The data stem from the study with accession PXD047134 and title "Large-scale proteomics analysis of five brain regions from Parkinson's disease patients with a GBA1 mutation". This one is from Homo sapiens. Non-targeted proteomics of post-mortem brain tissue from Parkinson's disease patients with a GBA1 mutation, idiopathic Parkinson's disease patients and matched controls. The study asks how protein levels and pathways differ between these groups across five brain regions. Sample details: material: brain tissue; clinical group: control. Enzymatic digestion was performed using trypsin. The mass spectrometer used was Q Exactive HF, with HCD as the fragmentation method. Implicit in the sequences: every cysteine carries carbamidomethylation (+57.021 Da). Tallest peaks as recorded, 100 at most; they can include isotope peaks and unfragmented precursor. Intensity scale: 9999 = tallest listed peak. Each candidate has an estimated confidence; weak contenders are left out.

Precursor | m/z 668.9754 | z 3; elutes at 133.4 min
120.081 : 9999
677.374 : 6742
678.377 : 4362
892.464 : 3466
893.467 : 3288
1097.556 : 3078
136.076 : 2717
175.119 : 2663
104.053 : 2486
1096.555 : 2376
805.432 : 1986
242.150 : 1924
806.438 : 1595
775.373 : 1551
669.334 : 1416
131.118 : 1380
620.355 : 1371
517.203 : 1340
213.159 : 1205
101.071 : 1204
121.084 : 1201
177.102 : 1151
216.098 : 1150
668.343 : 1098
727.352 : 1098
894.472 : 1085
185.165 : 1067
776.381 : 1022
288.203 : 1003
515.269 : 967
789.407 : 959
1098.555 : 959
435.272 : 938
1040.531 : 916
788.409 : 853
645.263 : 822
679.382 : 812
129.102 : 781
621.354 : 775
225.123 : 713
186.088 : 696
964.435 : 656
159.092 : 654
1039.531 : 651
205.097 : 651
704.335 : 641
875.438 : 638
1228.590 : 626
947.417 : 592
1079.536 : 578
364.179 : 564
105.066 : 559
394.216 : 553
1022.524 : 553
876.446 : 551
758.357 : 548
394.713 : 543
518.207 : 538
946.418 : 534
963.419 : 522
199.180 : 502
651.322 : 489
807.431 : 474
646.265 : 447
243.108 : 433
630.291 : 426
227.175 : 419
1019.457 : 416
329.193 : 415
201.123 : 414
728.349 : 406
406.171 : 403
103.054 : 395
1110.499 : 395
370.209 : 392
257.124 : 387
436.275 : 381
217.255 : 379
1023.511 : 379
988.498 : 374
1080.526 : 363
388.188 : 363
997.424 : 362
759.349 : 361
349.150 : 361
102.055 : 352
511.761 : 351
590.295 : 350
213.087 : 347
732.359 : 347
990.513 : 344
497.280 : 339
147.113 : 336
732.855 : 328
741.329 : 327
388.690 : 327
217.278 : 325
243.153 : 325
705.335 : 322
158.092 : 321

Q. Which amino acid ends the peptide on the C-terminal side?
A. R (arginine).

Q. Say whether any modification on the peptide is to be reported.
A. The answer is no.

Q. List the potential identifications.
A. LNECLQEVYEPDWPGR
Match probability: 0.99

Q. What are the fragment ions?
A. 101.071: imm. Q, 102.055: imm. E, 136.076: imm. Y, 158.092: y1-NH3, 159.092: imm. W, 175.119: y1, 329.193: y3, 364.179: y6++, 515.269: y4, 517.203: b4, 518.207: b4 iso1, 630.291: b5, 727.352: y6, 728.349: y6 iso1, 741.329: b6-NH3, 758.357: b6, 946.418: y15++, 1019.457: y8
Apparently also in the isolation window: LQQGYNAMGFSQGGQFLR [z=3] - 242.150: b2, 288.203: y2, 370.209: b3, 435.272: y3, 590.295: b5, 620.355: y5, 677.374: y6, 704.335: b6, 775.373: b7, 805.432: y7, 892.464: y8, 1039.531: y9, 1096.555: y10, 1110.499: b10